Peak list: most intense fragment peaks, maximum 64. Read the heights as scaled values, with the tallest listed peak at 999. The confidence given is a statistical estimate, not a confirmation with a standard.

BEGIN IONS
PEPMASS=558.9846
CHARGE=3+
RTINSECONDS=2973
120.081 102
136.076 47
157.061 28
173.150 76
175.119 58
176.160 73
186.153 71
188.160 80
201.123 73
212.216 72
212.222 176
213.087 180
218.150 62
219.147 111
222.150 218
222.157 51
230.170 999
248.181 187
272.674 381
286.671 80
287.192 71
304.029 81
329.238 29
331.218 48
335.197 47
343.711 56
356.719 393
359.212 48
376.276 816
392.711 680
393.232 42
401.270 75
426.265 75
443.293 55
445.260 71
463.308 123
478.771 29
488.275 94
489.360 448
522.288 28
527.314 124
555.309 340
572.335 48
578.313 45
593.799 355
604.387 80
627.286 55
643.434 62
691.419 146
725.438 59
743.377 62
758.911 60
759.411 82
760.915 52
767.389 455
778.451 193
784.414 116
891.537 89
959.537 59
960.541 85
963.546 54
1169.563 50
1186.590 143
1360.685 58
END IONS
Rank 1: [+229.1629]-GREPDLSSDIK[+229.1629]
Certainty: 0.99
Monoisotopic mass: 1673.9354 Da
Mass error: -2.0 ppm
Precursor neutral mass: 1673.932 Da
Specificity: one end was not made by the enzyme
Annotated peaks: internal-LS at 201.123, internal-PD at 213.087, b2^2 at 222.150, whole tag at 230.170, b3^2 at 286.671, b1 at 287.192, b4^2 at 335.197, y1 at 376.276, b5^2 at 392.711, b2-17 at 426.265, b2 at 443.293, y2 at 489.360, b3-17 at 555.309, b3 at 572.335, b9^2 at 593.799, y3 at 604.387, y4 at 691.419, b5-17 at 767.389, y5 at 778.451, b5 at 784.414, y6 at 891.537, b9-17 at 1169.563, b9 at 1186.590

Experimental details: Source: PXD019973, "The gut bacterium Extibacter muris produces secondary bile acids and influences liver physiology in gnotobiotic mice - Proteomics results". The sample material stems from Mus musculus. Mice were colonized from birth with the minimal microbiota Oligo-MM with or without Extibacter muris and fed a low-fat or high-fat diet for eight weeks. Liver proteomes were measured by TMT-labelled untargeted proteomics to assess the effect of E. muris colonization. Recorded for this sample: material: liver. Proteins were digested with trypsin. Mass spectrometer: Q Exactive HF.